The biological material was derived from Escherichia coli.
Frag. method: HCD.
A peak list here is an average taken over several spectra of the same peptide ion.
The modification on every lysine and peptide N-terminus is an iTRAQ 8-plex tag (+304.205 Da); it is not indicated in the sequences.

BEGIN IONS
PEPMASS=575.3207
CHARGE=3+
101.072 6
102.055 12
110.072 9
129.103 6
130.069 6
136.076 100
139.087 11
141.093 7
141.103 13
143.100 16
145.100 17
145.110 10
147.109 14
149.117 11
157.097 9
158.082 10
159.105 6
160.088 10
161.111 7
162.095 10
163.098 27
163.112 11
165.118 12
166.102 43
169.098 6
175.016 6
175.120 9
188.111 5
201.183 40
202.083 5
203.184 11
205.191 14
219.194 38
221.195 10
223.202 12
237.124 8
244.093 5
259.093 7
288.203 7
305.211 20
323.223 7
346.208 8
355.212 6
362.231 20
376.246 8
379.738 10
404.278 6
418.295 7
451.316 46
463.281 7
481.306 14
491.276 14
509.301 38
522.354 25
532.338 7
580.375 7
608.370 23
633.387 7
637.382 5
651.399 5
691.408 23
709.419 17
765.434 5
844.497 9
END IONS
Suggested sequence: GFVTYSNEAK
P(correct): 99%
Close rivals: none
Modifications: only the fixed ones; Elemental formula: C64[13C]14H122N18[15N]2O23; Cleavages seen: 8 of 9; From protein: Nicotinamide-nucleotide amidohydrolase PncC (pncC, P0A6G3); Location: 52-61; Taxon: Escherichia coli
Ion assignments:
136.08 → imm Y
451.32 → y1+
509.30 → b2+
522.35 → y2+
691.41 → b4-H2O+
608.37 → b3+
305.21 → tag ion
362.23 → b1+
709.42 → b4+
481.31 → a2+
102.06 → imm E
633.39 → y3-H2O+
580.38 → a3+
651.40 → y3+
765.43 → y4+